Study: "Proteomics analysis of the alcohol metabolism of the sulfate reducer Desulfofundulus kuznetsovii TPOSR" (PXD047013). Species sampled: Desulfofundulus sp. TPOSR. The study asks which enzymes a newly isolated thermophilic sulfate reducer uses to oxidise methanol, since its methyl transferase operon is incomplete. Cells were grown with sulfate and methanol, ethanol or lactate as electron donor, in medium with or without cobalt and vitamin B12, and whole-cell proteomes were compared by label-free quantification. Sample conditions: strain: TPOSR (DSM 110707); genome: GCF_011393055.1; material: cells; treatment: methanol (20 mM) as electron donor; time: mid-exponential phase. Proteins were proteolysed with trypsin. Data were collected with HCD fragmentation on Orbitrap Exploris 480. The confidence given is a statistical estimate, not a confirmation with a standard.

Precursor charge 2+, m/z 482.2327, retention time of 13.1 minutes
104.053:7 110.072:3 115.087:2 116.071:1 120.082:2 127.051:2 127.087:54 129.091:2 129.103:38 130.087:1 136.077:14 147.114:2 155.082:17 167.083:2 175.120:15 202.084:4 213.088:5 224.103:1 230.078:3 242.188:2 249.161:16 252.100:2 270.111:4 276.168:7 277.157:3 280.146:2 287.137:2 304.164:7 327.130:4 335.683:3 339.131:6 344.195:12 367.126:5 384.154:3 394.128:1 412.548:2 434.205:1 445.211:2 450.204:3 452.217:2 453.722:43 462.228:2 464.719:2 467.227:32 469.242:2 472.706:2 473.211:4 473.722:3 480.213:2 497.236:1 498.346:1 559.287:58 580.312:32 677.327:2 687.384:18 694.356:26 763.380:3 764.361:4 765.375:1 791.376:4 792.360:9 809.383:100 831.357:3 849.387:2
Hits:
#1 GPDNIYER (0.99)
Modified residues: none; Chemical formula: C41H62N12O15; Monoisotopic mass: 962.4458 Da; Explained intensity: 68%; Cleavages seen: 7 of 7; Observed mass: 962.451 Da; Order not shown by the fragments: none
Fragment matches:
104.053 7 none
110.072 3 none
115.087 2 none
116.071 1 none
120.082 2 none
127.051 2 none
127.087 54 a2
129.091 2 none
129.103 38 none
130.087 1 none
136.077 14 imm Y
147.114 2 none
155.082 17 b2
167.083 2 none
175.120 15 y1
202.084 4 internal-DN-CO
213.088 5 internal-PD
224.103 1 none
230.078 3 internal-DN
242.188 2 none
249.161 16 internal-IY-CO
252.100 2 b3-H2O
270.111 4 b3
276.168 7 none
277.157 3 internal-IY
280.146 2 none
287.137 2 y2-NH3
304.164 7 y2
327.130 4 internal-PDN
335.683 3 none
339.131 6 none
344.195 12 none
367.126 5 b4-NH3
384.154 3 b4
394.128 1 none
412.548 2 none
434.205 1 none
445.211 2 y7-NH3(2+)
450.204 3 y3-NH3
452.217 2 none
453.722 43 y7(2+)
462.228 2 none
464.719 2 none
467.227 32 y3
469.242 2 a5
472.706 2 none
473.211 4 none
473.722 3 prec-NH3(2+)
480.213 2 b5-NH3
497.236 1 b5
498.346 1 none
559.287 58 none
580.312 32 y4
677.327 2 y5-NH3
687.384 18 none
694.356 26 y5
763.380 3 none
764.361 4 none
765.375 1 none
791.376 4 y6-H2O
792.360 9 y6-NH3
809.383 100 y6
831.357 3 none
849.387 2 none